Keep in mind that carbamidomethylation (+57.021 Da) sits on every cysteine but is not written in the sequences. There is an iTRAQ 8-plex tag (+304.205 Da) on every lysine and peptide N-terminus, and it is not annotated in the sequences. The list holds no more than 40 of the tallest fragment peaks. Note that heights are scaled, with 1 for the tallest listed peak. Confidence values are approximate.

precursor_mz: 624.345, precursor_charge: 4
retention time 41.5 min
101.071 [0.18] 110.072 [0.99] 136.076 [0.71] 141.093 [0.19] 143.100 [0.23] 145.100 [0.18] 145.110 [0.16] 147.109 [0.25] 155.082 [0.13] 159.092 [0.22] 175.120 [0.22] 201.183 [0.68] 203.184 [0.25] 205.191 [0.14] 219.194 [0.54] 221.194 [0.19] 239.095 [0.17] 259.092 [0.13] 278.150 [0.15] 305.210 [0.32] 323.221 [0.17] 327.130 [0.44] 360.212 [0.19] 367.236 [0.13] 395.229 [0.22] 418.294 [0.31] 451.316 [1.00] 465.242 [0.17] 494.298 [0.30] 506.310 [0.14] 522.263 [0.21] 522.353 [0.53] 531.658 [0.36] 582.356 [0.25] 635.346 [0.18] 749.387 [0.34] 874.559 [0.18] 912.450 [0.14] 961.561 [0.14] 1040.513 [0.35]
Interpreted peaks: 451.316 is y1 +K | 522.353 is y2 +A | 961.561 is y7 | 465.242 is b1 +C | 522.263 is b2 +G | 635.346 is b3 +I | 749.387 is b4 +N | 912.450 is b5 +Y | 1040.513 is b6 +Q | 327.130 is int(PGGD) | 395.229 is int(PPTV) | 494.298 is int(PPTVV) | 101.071 is imm(Q) | 136.076 is imm(Y) | 305.210 is whole tag
Best hit: CGINYQPPTVVPGGDLAK (99%)
Mods: only the fixed ones
Molecular formula: C97[13C]14H180N28[15N]2O32S
Monoisotopic mass: 2493.3511 Da
Observed mass: 2493.351 Da
Stretches of unproven order: P7-V11, P12-L16

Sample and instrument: The material is from Prorocentrum donghaiense. Recorded for this sample: material: cells; medium: K medium in filtered seawater (30 psu); itraq mix: 19, 22, 25 and 28 °C, two biological replicates each. The peptides result from digestion with trypsin. The spectra come from Q Exactive, and fragmentation was by HCD.